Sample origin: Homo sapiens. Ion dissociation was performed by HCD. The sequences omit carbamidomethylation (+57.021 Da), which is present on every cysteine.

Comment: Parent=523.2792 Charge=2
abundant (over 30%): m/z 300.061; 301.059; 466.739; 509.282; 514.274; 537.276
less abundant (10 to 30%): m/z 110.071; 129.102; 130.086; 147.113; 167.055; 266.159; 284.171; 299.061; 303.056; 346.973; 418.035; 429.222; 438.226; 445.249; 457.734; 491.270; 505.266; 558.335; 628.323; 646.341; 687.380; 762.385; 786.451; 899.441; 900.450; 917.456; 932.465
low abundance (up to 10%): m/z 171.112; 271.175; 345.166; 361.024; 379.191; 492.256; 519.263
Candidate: IGTQHPQHK, firm
PTMs: none | Bond coverage: 6 of 8 | Protein: Trans-1,2-dihydrobenzene-1,2-diol dehydrogenase (DHDH, Q9UQ10) | Location: 72-80 | Taxon: Homo sapiens | Measured neutral mass: 1044.544 Da
Ion assignments: {"y1": 147.113, "y2": 284.171, "y4": 509.282, "y5": 646.341, "y7(2+)": 438.226, "y8": 932.465, "y8(2+)": 466.739, "b2": 171.112, "b5": 537.276, "b7": 762.385, "b8": 899.441, "y1-18": 129.102, "y1-17": 130.086, "y2-18": 266.159, "y4-18": 491.270, "y4-17": 492.256, "y6-17(2+)": 379.191, "y7-18(2+)": 429.222, "y8-18(2+)": 457.734, "b5-18": 519.263, "precursor-18(2+)": 514.274, "imm H": 110.071, "b8 M+1": 900.450}